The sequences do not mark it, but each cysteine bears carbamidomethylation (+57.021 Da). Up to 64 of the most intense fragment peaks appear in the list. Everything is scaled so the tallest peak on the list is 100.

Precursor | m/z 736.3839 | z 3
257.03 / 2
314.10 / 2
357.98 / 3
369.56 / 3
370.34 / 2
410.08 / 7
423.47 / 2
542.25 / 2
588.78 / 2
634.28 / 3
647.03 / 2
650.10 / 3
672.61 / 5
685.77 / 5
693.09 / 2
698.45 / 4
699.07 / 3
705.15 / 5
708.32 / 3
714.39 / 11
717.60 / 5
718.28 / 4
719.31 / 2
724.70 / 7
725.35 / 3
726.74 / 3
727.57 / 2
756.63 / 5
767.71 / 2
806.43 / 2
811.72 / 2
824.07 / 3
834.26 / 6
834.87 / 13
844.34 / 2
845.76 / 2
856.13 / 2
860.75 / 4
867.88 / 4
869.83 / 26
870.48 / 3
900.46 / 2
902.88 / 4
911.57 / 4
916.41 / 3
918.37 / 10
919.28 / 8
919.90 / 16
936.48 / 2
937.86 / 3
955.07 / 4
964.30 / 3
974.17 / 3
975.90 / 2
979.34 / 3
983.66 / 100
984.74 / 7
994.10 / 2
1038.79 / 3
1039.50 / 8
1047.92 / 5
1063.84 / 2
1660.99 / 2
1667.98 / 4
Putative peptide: IQGAVAGVMISASHNPAGDNGIK
Reliability: 0.99
Other possibilities: n/a
Modified residues: none; Chemical formula: C93H155N29O31S; Protein match: Phosphoglucosamine mutase (glmM, A0A2T5INY0); Protein positions: 91-113; Protein's organism: Trichococcus patagoniensis; Neutral mass: 2206.130 Da; Order not fixed by the main ion series: I1-Q2, G7-V8, M9-I10, S11-K23
Annotation: 634.28 = y13(2+), 756.63 = y15(2+), 834.87 = y17(2+), 869.83 = y18(2+), 919.90 = y19(2+), 955.07 = y20(2+), 983.66 = y21(2+), 1667.98 = y17

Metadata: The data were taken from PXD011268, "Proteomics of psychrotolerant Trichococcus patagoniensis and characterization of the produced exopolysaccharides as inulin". Origin (species): Trichococcus patagoniensis. Sample conditions: strain: DSM 18806T; material: cells; treatment: growth at 0 °C; extract: French press lysate, in-gel tryptic digest; fraction: gel slice c. The protease here was trypsin. The fragmentation method was CID, and the measurements were made on LTQ Orbitrap. The fragment scans are low resolution (about ±0.5 m/z).